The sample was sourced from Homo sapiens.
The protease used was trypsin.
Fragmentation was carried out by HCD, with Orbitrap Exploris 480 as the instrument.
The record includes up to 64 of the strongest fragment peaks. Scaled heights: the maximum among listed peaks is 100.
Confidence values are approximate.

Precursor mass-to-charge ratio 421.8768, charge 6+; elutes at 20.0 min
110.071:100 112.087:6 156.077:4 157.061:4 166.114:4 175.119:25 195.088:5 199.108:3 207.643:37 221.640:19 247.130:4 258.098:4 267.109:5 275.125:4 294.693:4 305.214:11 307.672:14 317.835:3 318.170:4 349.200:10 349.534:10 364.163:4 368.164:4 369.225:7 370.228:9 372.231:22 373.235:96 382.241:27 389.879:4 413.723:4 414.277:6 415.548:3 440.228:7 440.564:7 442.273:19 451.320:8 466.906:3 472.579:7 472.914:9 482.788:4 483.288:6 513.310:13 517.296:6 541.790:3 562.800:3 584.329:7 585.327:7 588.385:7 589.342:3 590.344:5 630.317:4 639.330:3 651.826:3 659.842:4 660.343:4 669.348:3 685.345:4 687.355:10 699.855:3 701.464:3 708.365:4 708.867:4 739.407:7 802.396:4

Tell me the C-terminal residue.
R = arginine.

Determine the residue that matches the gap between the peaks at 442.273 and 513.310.
The two peaks differ by 71.037; this matches alanine (A), residue mass 71.037.

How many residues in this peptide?
Residue count: 19.

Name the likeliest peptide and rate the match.
(+304.21)-HAPEHHPGHGDRLS(+79.97)PGERR
Conf.: 99%

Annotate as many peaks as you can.
110.071,Imm-H
112.087,Imm-R-NH3
166.114,y2 2+
175.119,y1
221.640,b1 2+
305.214,whole tag
307.672,y5 2+
364.163,PEH internal
414.277,a1
440.228,PGER internal
442.273,b1
513.310,b2
562.800,y10-H3PO4 2+
659.842,y12-H3PO4 2+
660.343,y12-H3PO4 2+ 13C
708.365,y13-H3PO4 2+
708.867,y13-H3PO4 2+ 13C
739.407,b4

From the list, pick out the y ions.
y1, y2 and y5.

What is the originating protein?
Ubiquitin carboxyl-terminal hydrolase 42 (USP42, Q9H9J4), residues 994 to 1012.

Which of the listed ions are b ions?
b1, b2 and b4.